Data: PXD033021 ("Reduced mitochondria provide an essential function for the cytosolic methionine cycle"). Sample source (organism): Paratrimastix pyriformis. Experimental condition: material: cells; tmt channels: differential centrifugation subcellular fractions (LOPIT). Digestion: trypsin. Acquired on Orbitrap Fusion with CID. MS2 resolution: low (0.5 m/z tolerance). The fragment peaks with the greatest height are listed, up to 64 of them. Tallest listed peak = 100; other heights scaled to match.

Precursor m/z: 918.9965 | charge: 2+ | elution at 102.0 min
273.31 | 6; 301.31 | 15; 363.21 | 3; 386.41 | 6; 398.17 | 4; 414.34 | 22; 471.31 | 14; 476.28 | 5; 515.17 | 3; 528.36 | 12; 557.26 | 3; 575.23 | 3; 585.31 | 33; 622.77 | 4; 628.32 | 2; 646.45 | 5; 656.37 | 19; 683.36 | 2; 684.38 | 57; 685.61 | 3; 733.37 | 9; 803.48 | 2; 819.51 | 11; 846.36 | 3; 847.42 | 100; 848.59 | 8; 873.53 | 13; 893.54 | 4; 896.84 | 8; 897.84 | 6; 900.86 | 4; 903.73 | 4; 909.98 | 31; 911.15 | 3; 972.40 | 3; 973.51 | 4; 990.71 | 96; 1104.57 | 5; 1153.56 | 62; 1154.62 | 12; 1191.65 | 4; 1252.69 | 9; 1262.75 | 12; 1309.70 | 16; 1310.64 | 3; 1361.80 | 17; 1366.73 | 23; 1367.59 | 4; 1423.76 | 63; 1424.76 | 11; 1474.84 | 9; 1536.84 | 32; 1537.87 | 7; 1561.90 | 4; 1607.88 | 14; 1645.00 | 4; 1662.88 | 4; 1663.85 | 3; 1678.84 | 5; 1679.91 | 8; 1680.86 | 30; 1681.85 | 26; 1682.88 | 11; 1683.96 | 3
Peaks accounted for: 363.21 is y3 +STR; 476.28 is y4 +L; 646.45 is y6 +AV; 733.37 is y7 +S; 893.54 is y8 +C[Carbamidomethyl]; 990.71 is y9 +P; 1153.56 is y10 +Y; 1252.69 is y11 +V; 1309.70 is y12 +G; 1366.73 is y13 +G; 1423.76 is y14 +G; 1536.84 is y15 +L; 301.31 is b1 +[TMT6plex]-A; 414.34 is b2 +L; 471.31 is b3 +G; 528.36 is b4 +G; 585.31 is b5 +G; 684.38 is b6 +V; 847.42 is b7 +Y; 1104.57 is b9 +PC[Carbamidomethyl]; 1191.65 is b10 +S; 1262.75 is b11 +A; 1361.80 is b12 +V; 1474.84 is b13 +L; 1561.90 is b14 +S; 1662.88 is b15 +T; 973.51 is y9-NH3; 1645.00 is b15-H2O; 273.31 is a1; 386.41 is a2; 656.37 is a6; 819.51 is a7; 909.98 is prec-H2O++; 848.59 is b7 isotope; 1154.62 is y10 isotope; 1310.64 is y12 isotope; 1367.59 is y13 isotope; 1424.76 is y14 isotope; 1537.87 is y15 isotope; 1663.85 is b15 isotope
Call: [TMT6plex]-ALGGGVYPC[Carbamidomethyl]SAVLSTR
Posterior probability: 99%
Modifications: a TMT 6/10/11-plex tag on the N-terminus and carbamidomethylation on C9
Formula: C77[13C]4H134N21[15N]O24S
Theoretical neutral mass: 1835.9767 Da
Precursor error: +1.0 ppm
Explained intensity: 82%
Bonds covered: 15 of 15
Taxon: Paratrimastix pyriformis
Neutral mass: 1835.978 Da